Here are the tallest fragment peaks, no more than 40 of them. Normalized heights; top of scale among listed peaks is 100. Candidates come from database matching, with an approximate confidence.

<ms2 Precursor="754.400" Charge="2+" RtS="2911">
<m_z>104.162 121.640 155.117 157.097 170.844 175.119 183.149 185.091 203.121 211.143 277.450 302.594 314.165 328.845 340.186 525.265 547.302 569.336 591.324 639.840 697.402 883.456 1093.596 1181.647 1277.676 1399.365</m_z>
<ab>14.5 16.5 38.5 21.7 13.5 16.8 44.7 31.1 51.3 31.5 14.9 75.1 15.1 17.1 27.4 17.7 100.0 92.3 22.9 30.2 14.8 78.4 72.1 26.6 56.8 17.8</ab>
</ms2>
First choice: VMPSPIEGQPPSLR
Confidence: 90%
Modified residues: none
Cleavages seen: 6 of 13
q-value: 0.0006
Protein: Acetoacetate decarboxylase (ASPBRDRAFT_666359, A0A1L9U340)
Position in protein: 177-190
Residues the ladder does not order: V1-M2, P3-S4, P5-I6, E7-G8, P10-L13
Annotated peaks: int(PS-CO) (157.10), y1 (175.12), int(PI-CO) (183.15), int(PS) (185.09), a2 (203.12), int(PI) (211.14), int(PIE) (340.19), int(PIEGQ) (525.27), y10^2 (547.30), y5 (569.34), y6 (697.40), y8 (883.46), y10 (1093.60), y12 (1277.68)

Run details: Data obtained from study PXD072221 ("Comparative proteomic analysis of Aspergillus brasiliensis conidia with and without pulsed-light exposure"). Sample: Aspergillus brasiliensis CBS 101740. Sample details: strain: CBS 101740; material: conidia; treatment: untreated control; dose: 0 J/cm2. Proteolysis was carried out with trypsin. The experiment used Q Exactive HF as its mass spectrometer.